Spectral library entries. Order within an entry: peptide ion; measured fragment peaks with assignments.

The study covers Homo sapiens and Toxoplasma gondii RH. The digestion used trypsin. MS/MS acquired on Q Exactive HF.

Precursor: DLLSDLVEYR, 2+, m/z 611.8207
- 110.07 <25>
- 120.08 <37>
- 129.10 <39>
- 136.08 <23> "Imm-Y"
- 147.11 <22>
- 158.09 <14> "y1-17"
- 175.12 <52> "y1"
- 197.13 <14>
- 201.12 <136> "a2"
- 229.12 <70> "b2"
- 260.20 <19>
- 262.15 <19>
- 288.20 <188>
- 298.14 <15> "internal LSD-18"
- 316.15 <27> "internal LSD"
- 321.16 <13> "y2-17"
- 326.17 <34>
- 333.19 <15>
- 338.18 <51> "y2"
- 342.20 <15> "b3"
- 373.14 <18>
- 386.20 <25>
- 437.22 <20>
- 467.23 <37> "y3"
- 479.19 <18>
- 566.30 <97> "y4"
- 595.35 <88>
- 607.33 <28>
- 621.34 <24>
- 627.36 <82>
- 649.39 <30>
- 656.26 <31>
- 677.38 <185>
- 679.38 <306> "y5"
- 700.31 <28>
- 790.46 <74>
- 794.41 <292> "y6"
- 881.44 <1000> "y7"
- 994.53 <531> "y8"
- 1076.55 <137>
Confidence: 99%

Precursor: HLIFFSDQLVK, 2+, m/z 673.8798
- 223.16 <233> "a2"
- 229.12 <209>
- 244.17 <135>
- 251.15 <274> "b2"
- 342.20 <235>
- 346.22 <204> "b3-18"
- 455.30 <164>
- 595.29 <210>
- 596.29 <336>
- 597.29 <168>
- 627.33 <158>
- 629.31 <129>
- 643.30 <126>
- 647.31 <126>
- 658.37 <158> "b5"
- 689.37 <167> "y6"
- 709.37 <295>
- 710.36 <129>
- 738.35 <205>
- 743.41 <374>
- 757.33 <150>
- 810.42 <608>
- 826.35 <251>
- 828.35 <143>
- 836.45 <240> "y7"
- 844.36 <279>
- 846.37 <125>
- 851.43 <175>
- 860.43 <183> "b7"
- 887.46 <160>
- 890.47 <480>
- 923.51 <363>
- 983.52 <486> "y8"
- 988.49 <478> "b8"
- 1003.55 <185>
- 1071.57 <253>
- 1096.61 <1000> "y9"
- 1101.57 <141> "b9"
- 1167.63 <310>
- 1209.69 <279> "y10"
Confidence: 99%

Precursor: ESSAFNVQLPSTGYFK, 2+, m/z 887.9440
- 262.14 <50>
- 357.14 <81> "b4-18"
- 429.21 <49>
- 514.27 <55> "y4"
- 540.24 <74>
- 545.27 <298>
- 557.28 <74>
- 615.31 <68> "y5"
- 646.32 <245>
- 653.31 <89>
- 702.35 <76> "y6"
- 717.32 <68> "b7-18"
- 745.43 <129>
- 755.39 <56>
- 759.40 <299>
- 781.39 <81> "y7-18"
- 799.40 <981> "y7"
- 856.45 <83>
- 858.40 <53>
- 873.48 <412>
- 912.48 <340> "y8"
- 926.53 <187>
- 973.53 <490>
- 986.56 <336>
- 1023.52 <328> "y9-17"
- 1038.49 <64>
- 1040.54 <248> "y9"
- 1044.51 <62>
- 1051.56 <59>
- 1078.50 <61>
- 1085.56 <99>
- 1102.58 <1000>
- 1117.60 <340>
- 1139.60 <263> "y10"
- 1215.67 <676>
- 1228.63 <167>
- 1246.64 <400>
- 1253.65 <168> "y11"
- 1375.68 <406>
- 1476.71 <162>
Confidence: 90%

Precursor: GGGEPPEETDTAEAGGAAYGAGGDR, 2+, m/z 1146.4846
- 404.19 <10> "y4"
- 453.20 <19> "internal EPPE"
- 532.25 <27> "y6"
- 554.25 <11> "internal PPEET"
- 669.27 <44> "internal PPEETD"
- 695.31 <40> "y7"
- 753.31 <24> "b8"
- 766.35 <38> "y8"
- 770.33 <12> "y17^2"
- 837.39 <25> "y9"
- 841.37 <16>
- 894.41 <39> "y10"
- 910.62 <11>
- 938.90 <29> "y20-18^2"
- 947.91 <44> "y20^2"
- 951.43 <137> "y11"
- 970.40 <37>
- 987.43 <108> "y21-18^2"
- 996.43 <1000> "y21^2"
- 1022.47 <176> "y12"
- 1151.52 <147> "y13"
- 1222.55 <106> "y14"
- 1323.59 <203> "y15"
- 1438.63 <113> "y16"
- 1485.68 <47>
- 1539.67 <171> "y17"
- 1668.70 <86> "y18"
- 1894.81 <71> "y20"
Confidence: 99%